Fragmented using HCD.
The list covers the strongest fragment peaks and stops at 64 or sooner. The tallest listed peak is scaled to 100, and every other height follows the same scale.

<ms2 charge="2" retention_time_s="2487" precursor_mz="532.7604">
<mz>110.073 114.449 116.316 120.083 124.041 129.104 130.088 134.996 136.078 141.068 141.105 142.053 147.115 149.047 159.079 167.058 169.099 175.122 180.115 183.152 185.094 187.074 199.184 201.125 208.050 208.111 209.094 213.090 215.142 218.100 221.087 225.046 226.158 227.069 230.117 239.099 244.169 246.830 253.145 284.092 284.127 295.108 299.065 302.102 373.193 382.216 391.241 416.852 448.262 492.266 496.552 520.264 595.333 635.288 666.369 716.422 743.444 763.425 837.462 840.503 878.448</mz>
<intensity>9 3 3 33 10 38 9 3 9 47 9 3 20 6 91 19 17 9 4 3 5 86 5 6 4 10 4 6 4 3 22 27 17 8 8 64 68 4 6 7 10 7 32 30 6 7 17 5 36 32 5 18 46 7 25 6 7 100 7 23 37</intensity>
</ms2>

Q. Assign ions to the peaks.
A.
ion	m/z
y1	147.115
y2	244.169
y3	391.241
y4	448.262
y5	595.333
y6	666.369
y7	763.425
y7^2+	382.216
y8	878.448
b2	187.074
b3	302.102
y1-18	129.104
y1-17	130.088
y2-18	226.158
b3-18	284.092
a2	159.079
internal PA-28	141.105
internal PA	169.099
internal DP-28	185.094
internal DP	213.090
internal DPA	284.127
internal PAFG	373.193
internal PAFGF	520.264
imm F	120.083

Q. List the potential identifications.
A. GEDPAFGFPK
Certainty: 99%

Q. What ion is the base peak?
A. That peak, m/z 763.425, is y7: the last 7 residues (PAFGFPK), charge 1+.

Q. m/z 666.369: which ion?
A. The peak at m/z 666.369 is the ion y6, which here means the last 6 residues (AFGFPK), charge 1+.